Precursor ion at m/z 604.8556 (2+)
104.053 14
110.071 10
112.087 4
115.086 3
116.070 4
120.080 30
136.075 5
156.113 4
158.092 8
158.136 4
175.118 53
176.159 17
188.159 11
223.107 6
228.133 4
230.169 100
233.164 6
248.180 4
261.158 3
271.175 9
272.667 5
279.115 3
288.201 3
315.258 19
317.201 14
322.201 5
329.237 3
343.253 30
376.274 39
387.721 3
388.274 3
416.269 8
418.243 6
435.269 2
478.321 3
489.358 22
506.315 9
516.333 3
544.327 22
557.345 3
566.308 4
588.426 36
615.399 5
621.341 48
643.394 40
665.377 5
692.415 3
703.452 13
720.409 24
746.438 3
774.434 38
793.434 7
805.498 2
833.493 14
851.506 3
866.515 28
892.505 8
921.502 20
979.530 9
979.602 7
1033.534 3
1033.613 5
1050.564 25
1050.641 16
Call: (tmt)-SVQVMFIR - firm
Modifications: a TMT 6/10/11-plex tag on the N-terminus
Precursor mass error: +1.4 ppm
Explained intensity: 47%
Cleavages seen: 7 of 7
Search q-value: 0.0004
Neutral mass: 1207.697 Da
Explained peaks: immonium M = 104.053, immonium R-NH3 = 112.087, immonium F = 120.080, y1-NH3 = 158.092, y1 = 175.118, cleaved tag = 230.169, y2-NH3 = 271.175, y2 = 288.201, b1 = 317.201, a2 = 388.274, b2 = 416.269, y3-NH3 = 418.243, y3 = 435.269, a3 = 516.333, b3 = 544.327, y4 = 566.308, a4 = 615.399, b4 = 643.394, y5 = 665.377, a5 = 746.438, b5 = 774.434, y6 = 793.434, y7 = 892.505, b6 = 921.502

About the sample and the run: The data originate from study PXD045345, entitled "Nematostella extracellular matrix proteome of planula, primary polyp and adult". The sample material stems from Nematostella vectensis. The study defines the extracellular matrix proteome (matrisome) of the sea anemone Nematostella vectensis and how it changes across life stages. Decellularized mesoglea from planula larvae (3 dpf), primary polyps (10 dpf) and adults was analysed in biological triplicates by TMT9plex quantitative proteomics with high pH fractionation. Experimental condition: material: decellularized mesoglea (extracellular matrix). Proteolytic enzyme: trypsin. Data acquired on Q Exactive.